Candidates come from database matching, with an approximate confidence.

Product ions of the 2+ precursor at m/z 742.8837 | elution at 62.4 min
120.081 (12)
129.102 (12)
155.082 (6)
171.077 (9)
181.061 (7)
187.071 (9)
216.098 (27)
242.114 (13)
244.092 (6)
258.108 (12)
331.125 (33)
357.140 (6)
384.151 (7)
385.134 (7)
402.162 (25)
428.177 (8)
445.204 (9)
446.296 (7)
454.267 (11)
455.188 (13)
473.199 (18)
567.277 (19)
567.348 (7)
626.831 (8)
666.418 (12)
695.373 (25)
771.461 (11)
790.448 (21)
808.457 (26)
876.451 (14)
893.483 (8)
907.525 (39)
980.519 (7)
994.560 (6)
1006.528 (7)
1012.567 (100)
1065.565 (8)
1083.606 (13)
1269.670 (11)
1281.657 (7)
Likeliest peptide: SQDAAPGSPLDKLVS (probable)
Modifications: none
Elemental formula: C63H105N17O24
Backbone bonds with an ion: 6 of 14
Protein: Hydroxymethylglutaryl-CoA synthase, mitochondrial (HMGCS2, P54868)
Location: 426-440
Fragment annotation:
120.081 (12) n/a
129.102 (12) n/a
155.082 (6) int. PG
171.077 (9) n/a
181.061 (7) n/a
187.071 (9) int. DA
216.098 (27) b2
242.114 (13) int. PGS
244.092 (6) int. QD
258.108 (12) int. DAA
331.125 (33) b3
357.140 (6) n/a
384.151 (7) b4-H2O
385.134 (7) b4-NH3
402.162 (25) b4
428.177 (8) n/a
445.204 (9) a5
446.296 (7) y4
454.267 (11) int. PLDK
455.188 (13) b5-H2O
473.199 (18) b5
567.277 (19) int. PGSPLD
567.348 (7) int. PLDKL
626.831 (8) y13-NH3++
666.418 (12) int. PLDKLV
695.373 (25) n/a
771.461 (11) y7
790.448 (21) n/a
808.457 (26) n/a
876.451 (14) n/a
893.483 (8) n/a
907.525 (39) n/a
980.519 (7) n/a
994.560 (6) y10-H2O
1006.528 (7) n/a
1012.567 (100) y10
1065.565 (8) n/a
1083.606 (13) y11
1269.670 (11) y13
1281.657 (7) n/a

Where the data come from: The origin of the sample is Homo sapiens. Experimental condition: extract: HLA-I bound peptides (immunoprecipitation). The workflow contained no protease digestion step. MS/MS on Orbitrap Fusion Lumos, fragmentation by HCD.